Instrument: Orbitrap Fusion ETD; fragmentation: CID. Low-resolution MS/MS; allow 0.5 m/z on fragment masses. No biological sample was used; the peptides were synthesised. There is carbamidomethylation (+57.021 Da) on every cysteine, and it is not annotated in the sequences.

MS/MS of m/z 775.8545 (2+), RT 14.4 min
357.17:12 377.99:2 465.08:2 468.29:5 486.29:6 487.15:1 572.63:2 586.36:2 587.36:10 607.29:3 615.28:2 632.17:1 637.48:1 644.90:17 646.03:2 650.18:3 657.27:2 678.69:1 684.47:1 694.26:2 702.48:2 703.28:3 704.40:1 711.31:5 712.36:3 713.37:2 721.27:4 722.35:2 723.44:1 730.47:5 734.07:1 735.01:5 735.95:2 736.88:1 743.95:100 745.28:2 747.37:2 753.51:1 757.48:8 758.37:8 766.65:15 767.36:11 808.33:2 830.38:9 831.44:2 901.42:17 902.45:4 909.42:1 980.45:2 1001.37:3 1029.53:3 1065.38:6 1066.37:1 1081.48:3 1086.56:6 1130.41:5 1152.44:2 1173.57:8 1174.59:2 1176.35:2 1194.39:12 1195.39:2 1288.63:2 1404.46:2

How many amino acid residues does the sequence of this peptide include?
Residues: 14.

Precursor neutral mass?
1549.694 Da = 2 × (m/z − 1.00728).

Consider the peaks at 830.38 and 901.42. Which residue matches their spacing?
Peak-to-peak difference 71.04; matches alanine (A), residue mass 71.04.

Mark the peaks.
{"y3 +PLK": 357.17, "y4 +E": 486.29, "y5 +E": 615.28, "y7 +SQ": 830.38, "y8 +A": 901.42, "y9 +K": 1029.53, "y10 +G": 1086.56, "y11 +S": 1173.57, "y11++": 587.36, "y12++ +D": 644.90, "b3 +M(ox)DD": 377.99, "b6 +SGK": 650.18, "b7 +A": 721.27, "b10 +SQE": 1065.38, "b11 +E": 1194.39, "b13 +PL": 1404.46, "y4-H2O": 468.29, "b7-H2O": 703.28, "p-H2O++": 766.65, "y4 M+1": 487.15, "b7-H2O M+1": 704.40, "b7 M+1": 722.35, "y7 M+1": 831.44, "y8 M+1": 902.45, "b10 M+1": 1066.37, "y11 M+1": 1174.59, "b11 M+1": 1195.39}

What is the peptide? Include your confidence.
{"M(ox)DDSGKASQEEPLK": 0.99}

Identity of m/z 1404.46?
m/z 1404.46: b13, the first 13 residues (MDDSGKASQEEPL), charge 1+.

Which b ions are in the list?
b3, b6, b7, b10, b11 and b13.

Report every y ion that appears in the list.
y3, y4, y5, y7, y8, y9, y10, y11 and y12.